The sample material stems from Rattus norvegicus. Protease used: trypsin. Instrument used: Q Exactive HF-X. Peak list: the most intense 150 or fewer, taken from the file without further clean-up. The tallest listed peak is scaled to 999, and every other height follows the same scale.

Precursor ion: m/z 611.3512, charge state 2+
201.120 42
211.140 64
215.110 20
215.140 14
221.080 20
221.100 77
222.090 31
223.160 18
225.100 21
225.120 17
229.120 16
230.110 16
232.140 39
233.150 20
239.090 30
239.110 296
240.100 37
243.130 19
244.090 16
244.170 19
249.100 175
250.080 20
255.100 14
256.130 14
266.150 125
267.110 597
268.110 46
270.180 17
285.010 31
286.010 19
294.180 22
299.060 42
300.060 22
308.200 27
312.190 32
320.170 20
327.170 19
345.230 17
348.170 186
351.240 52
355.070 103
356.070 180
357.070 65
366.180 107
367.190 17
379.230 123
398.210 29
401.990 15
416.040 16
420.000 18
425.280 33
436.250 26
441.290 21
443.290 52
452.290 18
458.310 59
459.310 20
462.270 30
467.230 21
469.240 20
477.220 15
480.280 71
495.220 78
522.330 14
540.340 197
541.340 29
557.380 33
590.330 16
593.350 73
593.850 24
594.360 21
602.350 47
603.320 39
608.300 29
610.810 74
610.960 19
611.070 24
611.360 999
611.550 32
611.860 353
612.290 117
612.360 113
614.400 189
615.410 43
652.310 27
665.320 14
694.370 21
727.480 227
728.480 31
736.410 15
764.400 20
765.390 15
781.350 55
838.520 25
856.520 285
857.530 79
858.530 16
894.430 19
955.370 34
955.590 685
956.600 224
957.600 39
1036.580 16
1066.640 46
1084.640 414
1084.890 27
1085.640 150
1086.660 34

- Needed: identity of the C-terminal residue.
  Arginine [R].

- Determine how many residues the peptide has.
  Length: 11 residues.

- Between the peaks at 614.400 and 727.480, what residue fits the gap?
  The gap comes to 113.080. The residue that fits is leucine or isoleucine (L/I), residue mass 113.084.

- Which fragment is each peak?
  y2-NH3 = 215.110; int(EV) = 229.120; y2 = 232.140; a2 = 239.110; b2-H2O = 249.100; b2 = 267.110; int(LGV) = 270.180; y3 = 345.230; b3-H2O = 348.170; b3 = 366.180; y4-NH3 = 441.290; y4 = 458.310; y4 13C = 459.310; b4-H2O = 477.220; b4 = 495.220; y5-NH3 = 540.340; y5-NH3 13C = 541.340; y5 = 557.380; prec-H2O++ = 602.350; b5 = 608.300; y6 = 614.400; b6 = 665.320; y7 = 727.480; y7 13C = 728.480; b7 = 764.400; y8-H2O = 838.520; y8 = 856.520; y8 13C = 857.530; y8 13C2 = 858.530; y9 = 955.590; y9 13C = 956.600; y9 13C2 = 957.600; y10-H2O = 1066.640; y10 = 1084.640; y10 13C = 1085.640

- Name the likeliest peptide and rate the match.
  HEVELGVLLGR (very high, 99%)